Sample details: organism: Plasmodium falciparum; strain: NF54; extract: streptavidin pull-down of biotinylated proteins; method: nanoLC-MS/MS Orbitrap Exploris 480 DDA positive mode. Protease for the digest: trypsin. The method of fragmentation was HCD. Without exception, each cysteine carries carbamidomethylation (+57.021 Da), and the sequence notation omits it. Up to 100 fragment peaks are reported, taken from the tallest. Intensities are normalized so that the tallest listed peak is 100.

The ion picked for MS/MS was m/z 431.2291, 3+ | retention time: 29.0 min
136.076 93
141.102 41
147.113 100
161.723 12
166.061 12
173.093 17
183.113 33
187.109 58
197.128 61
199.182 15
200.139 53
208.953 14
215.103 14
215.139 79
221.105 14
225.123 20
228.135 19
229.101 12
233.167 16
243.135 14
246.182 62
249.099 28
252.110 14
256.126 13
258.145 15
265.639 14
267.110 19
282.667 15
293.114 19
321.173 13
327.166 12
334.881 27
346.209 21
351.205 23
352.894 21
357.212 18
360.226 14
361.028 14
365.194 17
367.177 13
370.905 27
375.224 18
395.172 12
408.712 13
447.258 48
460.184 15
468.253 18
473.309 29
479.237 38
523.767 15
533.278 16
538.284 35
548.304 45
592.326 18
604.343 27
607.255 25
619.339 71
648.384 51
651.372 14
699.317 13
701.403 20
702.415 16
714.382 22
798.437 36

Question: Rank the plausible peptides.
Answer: {"NIEHFLYEVK": "99%"}

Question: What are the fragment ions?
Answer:
| m/z | ion |
|---|---|
| 147.11 | y1 +K |
| 246.18 | y2 +V |
| 375.22 | y3 +E |
| 538.28 | y4 +Y |
| 651.37 | y5 +L |
| 798.44 | y6 +F |
| 468.25 | y7^2+ +H |
| 228.14 | b2 +NI |
| 357.21 | y3-H2O |
| 523.77 | y8-H2O^2+ |
| 200.14 | a2 |
| 136.08 | imm Y |
Probably co-isolated: NLHNLPMLNVK [z=3] - y3 360.23, b3 365.19, y4 473.31, b4 479.24, y6 701.40